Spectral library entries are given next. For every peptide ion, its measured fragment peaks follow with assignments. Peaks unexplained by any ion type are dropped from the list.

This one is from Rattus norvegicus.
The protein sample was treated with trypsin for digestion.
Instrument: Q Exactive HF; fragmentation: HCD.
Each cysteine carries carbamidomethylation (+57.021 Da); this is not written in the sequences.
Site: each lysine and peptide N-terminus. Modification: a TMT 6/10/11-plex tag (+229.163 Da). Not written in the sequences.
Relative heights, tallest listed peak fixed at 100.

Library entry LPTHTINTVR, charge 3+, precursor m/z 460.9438
BEGIN PEAKS
[110.072,100] [imm. H]
[158.092,6] [y1-NH3]
[175.119,28] [y1]
[230.171,49] [tag ion]
[339.711,7] [b4(2+)]
[343.254,25] [b1]
[454.941,21] [prec-H2O(3+)]
[489.279,23] [y4]
[513.362,7] [a3]
[523.344,10] [b3-H2O]
[541.356,37] [b3]
[602.362,26] [y5]
[703.411,35] [y6]
END PEAKS
Match probability: 99%

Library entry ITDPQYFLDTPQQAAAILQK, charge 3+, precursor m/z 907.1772
BEGIN PEAKS
[120.081,28] [imm. F]
[136.076,42] [imm. Y]
[217.082,10] [internal TD]
[226.119,43] [internal PQ]
[230.170,16] [tag ion]
[354.178,50] [internal PQQ]
[376.276,60] [y1]
[425.215,22] [internal PQQA]
[496.253,13] [internal PQQAA]
[504.335,71] [y2]
[559.330,69] [b3]
[567.289,13] [internal PQQAAA]
[617.419,100] [y3]
[648.894,16] [y10(2+)]
[730.504,55] [y4]
[784.439,55] [b5]
[801.541,53] [y5]
[872.579,59] [y6]
[943.616,38] [y7]
[947.505,53] [b6]
[1071.674,18] [y8]
[1094.572,37] [b7]
[1207.657,29] [b8]
[1296.783,36] [y10]
[1322.687,42] [b9]
[1405.717,10] [b10-H2O]
[1423.734,56] [b10]
END PEAKS
Match probability: 99%

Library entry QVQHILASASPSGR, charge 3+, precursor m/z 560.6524
BEGIN PEAKS
[110.072,100] [imm. H]
[175.119,6] [y1]
[230.170,14] [tag ion]
[358.230,3] [b1]
[361.711,72] [b4(2+)]
[399.200,7] [y4-NH3]
[416.228,6] [y4]
[418.256,15] [b5(2+)]
[457.298,9] [b2]
[474.795,6] [b6(2+)]
[503.259,11] [y5]
[510.314,3] [b7(2+)]
[574.292,10] [y6]
[585.357,65] [b3]
[661.325,25] [y7]
[694.422,4] [a4]
[722.418,29] [b4]
[732.364,43] [y8]
[845.451,65] [y9]
[958.535,8] [y10]
END PEAKS
Match probability: 99%

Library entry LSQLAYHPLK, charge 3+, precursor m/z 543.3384
BEGIN PEAKS
[101.072,13] [imm. Q]
[110.072,100] [imm. H]
[136.076,23] [imm. Y]
[230.171,51] [tag ion]
[293.712,7] [y3(2+)]
[343.256,7] [b1]
[376.276,84] [y1]
[489.360,15] [y2]
[558.348,12] [b3]
[586.413,64] [y3]
[671.430,12] [b4]
[742.467,31] [b5]
[905.531,23] [b6]
END PEAKS
Match probability: 99%